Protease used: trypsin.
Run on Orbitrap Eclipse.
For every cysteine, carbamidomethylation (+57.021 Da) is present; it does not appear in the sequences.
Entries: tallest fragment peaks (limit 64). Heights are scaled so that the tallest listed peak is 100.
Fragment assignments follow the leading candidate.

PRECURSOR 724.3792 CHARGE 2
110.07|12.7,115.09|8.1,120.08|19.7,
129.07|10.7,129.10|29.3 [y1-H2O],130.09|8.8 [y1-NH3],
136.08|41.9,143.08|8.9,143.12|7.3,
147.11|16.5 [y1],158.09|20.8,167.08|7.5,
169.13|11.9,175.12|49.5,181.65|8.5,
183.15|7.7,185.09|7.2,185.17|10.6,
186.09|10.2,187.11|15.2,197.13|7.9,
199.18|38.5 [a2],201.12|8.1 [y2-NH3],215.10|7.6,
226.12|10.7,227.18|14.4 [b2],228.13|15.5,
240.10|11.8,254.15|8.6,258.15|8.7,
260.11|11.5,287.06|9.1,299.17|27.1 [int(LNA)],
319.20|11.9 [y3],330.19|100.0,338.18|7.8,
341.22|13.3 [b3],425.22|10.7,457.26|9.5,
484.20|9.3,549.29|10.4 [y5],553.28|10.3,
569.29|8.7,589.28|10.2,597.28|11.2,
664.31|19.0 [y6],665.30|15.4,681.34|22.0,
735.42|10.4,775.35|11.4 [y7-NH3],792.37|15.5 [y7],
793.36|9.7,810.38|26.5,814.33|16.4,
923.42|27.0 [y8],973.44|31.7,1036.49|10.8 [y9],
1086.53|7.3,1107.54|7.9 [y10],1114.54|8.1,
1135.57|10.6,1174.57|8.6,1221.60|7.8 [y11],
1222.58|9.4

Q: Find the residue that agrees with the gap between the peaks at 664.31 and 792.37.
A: The separation is 128.06, consistent with glutamine (Q) at residue mass 128.06.

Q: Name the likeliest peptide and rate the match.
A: LLNALMQDTETAK
Probability: 0.99
Also possible: none found

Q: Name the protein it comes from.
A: Trk system potassium uptake protein TrkA (ceoB, I6XF25), residues 126 to 138.

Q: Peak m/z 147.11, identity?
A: Ion: y1. m/z: 147.11. Corresponds to the last residue (K), charge 1+.

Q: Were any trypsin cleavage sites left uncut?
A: Missed sites: 0.

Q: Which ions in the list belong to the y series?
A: y1, y3, y5, y6, y7, y8, y9, y10 and y11.